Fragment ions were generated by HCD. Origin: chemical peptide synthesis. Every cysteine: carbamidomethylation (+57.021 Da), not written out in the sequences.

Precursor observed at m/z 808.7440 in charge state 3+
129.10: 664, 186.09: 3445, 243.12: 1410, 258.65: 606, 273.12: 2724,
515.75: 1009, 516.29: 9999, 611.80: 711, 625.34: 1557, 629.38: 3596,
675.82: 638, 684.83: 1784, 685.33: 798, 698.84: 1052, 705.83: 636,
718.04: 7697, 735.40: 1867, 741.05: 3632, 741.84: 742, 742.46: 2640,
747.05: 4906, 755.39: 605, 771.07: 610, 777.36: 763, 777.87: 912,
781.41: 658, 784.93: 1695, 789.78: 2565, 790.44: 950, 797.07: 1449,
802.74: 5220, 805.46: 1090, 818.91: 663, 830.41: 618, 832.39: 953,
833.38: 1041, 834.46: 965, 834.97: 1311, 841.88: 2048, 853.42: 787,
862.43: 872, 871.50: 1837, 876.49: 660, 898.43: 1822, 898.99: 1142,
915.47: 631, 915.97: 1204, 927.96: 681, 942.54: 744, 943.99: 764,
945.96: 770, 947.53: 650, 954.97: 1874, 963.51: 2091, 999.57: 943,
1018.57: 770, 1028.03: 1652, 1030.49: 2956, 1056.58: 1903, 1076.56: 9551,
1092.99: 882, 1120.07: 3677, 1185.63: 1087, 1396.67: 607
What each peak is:
  516.29 y4
  258.65 y4++
  629.38 y5 +L
  742.46 y6 +L
  871.50 y7 +E
  942.54 y8 +A
  999.57 y9 +G
  1056.58 y10 +G
  1185.63 y11 +E
  735.40 y14++ +RGA
  784.93 y15++ +V
  834.46 y16++ +V
  898.99 y17++ +E
  963.51 y18++ +E
  1028.03 y19++ +E
  1076.56 y20++ +P
  718.04 y20+++
  1120.07 y21++ +S
  747.05 y21+++
  186.09 b2 +AN
  273.12 b3 +S
  741.84 b15++
  777.36 b16++ +A
  841.88 b17++ +E
  898.43 b18++ +L
  954.97 b19++ +L
  675.82 b13-H2O++
  833.38 b17-NH3++
  945.96 b19-H2O++
  802.74 parent-H2O+++
  777.87 b16++ 13C
  834.97 y16++ 13C
Likeliest peptide: ANSPEEEVVRGAEGGAELLPFPR (prob. 0.99)
Molecular formula: C105H166N30O36
Theoretical neutral mass: 2423.2081 Da
Mass error: +0.9 ppm
Neutral mass: 2423.210 Da